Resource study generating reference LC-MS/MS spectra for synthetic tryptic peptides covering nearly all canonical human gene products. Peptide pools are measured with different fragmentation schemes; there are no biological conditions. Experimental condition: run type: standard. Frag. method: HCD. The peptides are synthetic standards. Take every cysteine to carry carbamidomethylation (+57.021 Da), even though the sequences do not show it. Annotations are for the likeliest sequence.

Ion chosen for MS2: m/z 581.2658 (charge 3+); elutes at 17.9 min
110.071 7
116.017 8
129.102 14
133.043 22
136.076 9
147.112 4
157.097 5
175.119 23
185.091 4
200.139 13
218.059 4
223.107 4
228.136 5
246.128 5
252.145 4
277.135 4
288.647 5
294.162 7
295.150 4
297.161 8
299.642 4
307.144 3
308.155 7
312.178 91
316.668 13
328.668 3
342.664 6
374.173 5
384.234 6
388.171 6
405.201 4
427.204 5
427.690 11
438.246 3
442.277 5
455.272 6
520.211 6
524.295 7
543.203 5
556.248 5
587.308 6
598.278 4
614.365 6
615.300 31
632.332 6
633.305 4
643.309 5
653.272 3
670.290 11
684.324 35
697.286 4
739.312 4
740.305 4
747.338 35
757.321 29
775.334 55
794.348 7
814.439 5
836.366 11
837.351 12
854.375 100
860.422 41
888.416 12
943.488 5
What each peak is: 175.12 y1 +R; 312.18 y2 +H; 427.20 y3 +D; 556.25 y4 +E; 670.29 y5 +N; 757.32 y6 +S; 854.38 y7 +P; 427.69 y7++; 228.14 b2 +NL; 384.23 b3 +R; 455.27 b4 +A; 615.30 b5 +C; 308.16 b5++; 775.33 b6 +C; 388.17 b6++; 888.42 b7 +I; 295.15 y2-NH3; 739.31 y6-H2O; 836.37 y7-H2O; 837.35 y7-NH3; 438.25 b4-NH3; 598.28 b5-NH3; 299.64 b5-NH3++; 200.14 a2; 587.31 a5; 747.34 a6; 860.42 a7; 157.10 int(PS-CO); 185.09 int(PS); 543.20 int(PSNED); 110.07 immonium H; 133.04 immonium C(cam)
Interpretation: NLRACCIPSNEDHR
Estimated probability: 0.99
Runners-up: -
Mods: only the fixed ones
Explained intensity: 73%
Bond coverage: 12 of 13
Neutral mass: 1740.776 Da